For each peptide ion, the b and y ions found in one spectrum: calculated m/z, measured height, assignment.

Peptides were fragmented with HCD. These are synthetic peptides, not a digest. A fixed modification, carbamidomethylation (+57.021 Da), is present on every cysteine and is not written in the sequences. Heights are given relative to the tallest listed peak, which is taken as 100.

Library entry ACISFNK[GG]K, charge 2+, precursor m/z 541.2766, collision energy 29
147.11;4[y1+] 232.08;87[b2+] 345.16;6[b3+] 389.25;10[y2+] 425.74;4[y6++] 432.19;3[b4+]
503.29;15[y3+] 505.76;12[y7++] 650.36;22[y4+] 737.39;100[y5+] 850.48;71[y6+] 935.44;1[b7+]
1010.51;1[y7+]

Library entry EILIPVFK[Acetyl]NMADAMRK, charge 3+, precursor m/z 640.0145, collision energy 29
147.11;1[y1+] 243.13;17[b2+] 356.22;12[b3+] 505.29;7[y4+] 620.32;3[y5+] 627.31;14[y10++]
676.84;3[y11++] 691.36;4[y6+] 725.37;100[y12++] 781.91;7[y13++] 822.40;2[y7+] 838.45;6[y14++]
936.44;8[y8+] 1106.54;4[y9+] 1253.61;7[y10+]

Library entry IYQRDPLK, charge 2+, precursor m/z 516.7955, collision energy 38
147.11;50[y1+] 260.20;19[y2+] 277.15;5[b2+] 338.67;10[b5++] 357.25;45[y3+] 405.21;5[b3+]
460.25;7[y7++] 561.31;17[b4+] 628.38;10[y5+] 676.34;100[b5+] 756.44;29[y6+] 773.39;21[b6+]
886.48;12[b7+] 919.50;45[y7+]

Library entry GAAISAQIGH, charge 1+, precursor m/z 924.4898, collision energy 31
129.07;6[b2+] 156.08;75[y1+] 200.10;59[b3+] 213.10;90[y2+] 313.19;46[b4+] 326.18;100[y3+]
400.22;64[b5+] 454.24;49[y4+] 471.26;69[b6+] 525.28;51[y5+] 599.31;94[b7+] 612.31;70[y6+]
712.40;36[b8+] 725.39;21[y7+] 769.42;13[b9+] 796.43;11[y8+]

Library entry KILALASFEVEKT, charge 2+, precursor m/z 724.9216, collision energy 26
120.07;6[y1+] 242.19;43[b2+] 248.16;60[y2+] 355.27;37[b3+] 377.20;31[y3+] 426.31;37[b4+]
476.27;20[y4+] 487.29;6[b9++] 536.82;3[b10++] 539.39;60[b5+] 605.31;14[y5+] 610.43;40[b6+]
665.39;23[b12++] 697.46;14[b7+] 752.38;14[y6+] 839.41;46[y7+] 844.53;11[b8+] 910.45;77[y8+]
973.57;40[b9+] 1023.54;51[y9+] 1072.64;49[b10+] 1094.57;60[y10+] 1201.68;77[b11+] 1207.66;100[y11+]
1320.74;29[y12+]

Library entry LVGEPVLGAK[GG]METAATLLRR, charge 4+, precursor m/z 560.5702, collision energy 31
175.12;2[y1+] 213.16;13[b2+] 270.18;2[b3+] 399.22;2[b4+] 451.28;1[y8++] 492.28;1[y12+++]
496.28;4[b5+] 511.28;2[y13+++] 515.80;2[y9++] 548.98;7[y14+++] 581.32;7[y10++] 582.00;1[y15+++]
595.34;3[b6+] 614.35;100[y16+++] 657.37;1[y17+++] 676.37;6[y18+++] 702.39;6[y11++] 709.40;4[y19+++]
737.91;5[y12++] 766.42;54[y13++] 822.96;46[y14++] 872.50;10[y15++] 921.02;31[y16++] 1014.06;2[y18++]

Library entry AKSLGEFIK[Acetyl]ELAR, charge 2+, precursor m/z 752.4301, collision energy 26
175.12;3[y1+] 200.14;39[b2+] 246.16;8[y2+] 287.17;11[b3+] 359.24;8[y3+] 400.26;12[b4+]
488.28;12[y4+] 586.32;10[b6+] 652.86;5[y11++] 658.39;24[y5+] 716.91;18[y12++] 733.39;6[b7+]
771.47;20[y6+] 846.47;9[b8+] 918.54;34[y7+] 1016.58;6[b9+] 1047.58;21[y8+] 1104.60;81[y9+]
1145.62;3[b10+] 1217.69;30[y10+] 1258.70;6[b11+] 1304.72;100[y11+] 1329.74;3[b12+]

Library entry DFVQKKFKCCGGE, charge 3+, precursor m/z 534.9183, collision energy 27
148.06;23[y1+] 205.08;8[y2+] 262.10;2[y3+] 263.10;27[b2+] 362.17;5[b3+] 422.13;1[y4+]
429.17;2[y7++] 493.22;3[y8++] 511.30;3[b8++] 557.26;9[y9++] 582.16;3[y5+] 591.31;2[b9++]
621.29;23[y10++] 670.83;100[y11++] 671.33;74[b10++] 699.84;10[b11++] 710.26;4[y6+] 728.35;31[b12++]
744.36;5[y12++] 746.42;1[b6+] 857.33;4[y7+] 985.42;2[y8+] 1113.52;2[y9+]

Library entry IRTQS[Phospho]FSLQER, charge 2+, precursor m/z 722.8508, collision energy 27
175.12;57[y1+] 270.19;32[b2+] 304.16;25[y2+] 371.24;11[b3+] 432.22;31[y3+] 499.30;29[b4+]
545.30;23[y4+] 632.34;41[y5+] 666.30;14[b5+] 779.40;100[y6+] 813.37;11[b6+] 946.40;21[y7+]
1013.48;12[b8+] 1141.54;11[b9+] 1175.51;37[y9+] 1270.58;25[b10+]

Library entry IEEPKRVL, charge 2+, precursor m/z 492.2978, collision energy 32
132.10;7[y1+] 231.17;1[y2+] 243.13;52[b2+] 306.71;22[y5++] 371.23;3[y6++] 372.18;8[b3+]
377.22;3[b6++] 387.27;7[y3+] 426.75;26[b7++] 435.76;33[y7++] 515.37;5[y4+] 612.42;100[y5+]
741.46;52[y6+] 753.43;1[b6+] 852.49;6[b7+] 870.50;41[y7+]

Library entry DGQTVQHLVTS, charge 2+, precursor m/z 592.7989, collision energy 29
106.05;14[y1+] 173.06;14[b2+] 207.10;100[y2+] 301.11;20[b3+] 306.17;2[y3+] 383.68;6[b7++]
402.16;15[b4+] 440.22;8[b8++] 489.75;4[b9++] 501.23;4[b5+] 540.28;8[b10++] 556.31;7[y5+]
629.29;2[b6+] 684.37;7[y6+] 766.35;17[b7+] 783.44;7[y7+] 879.43;37[b8+] 884.48;14[y8+]
978.50;45[b9+] 1079.55;2[b10+]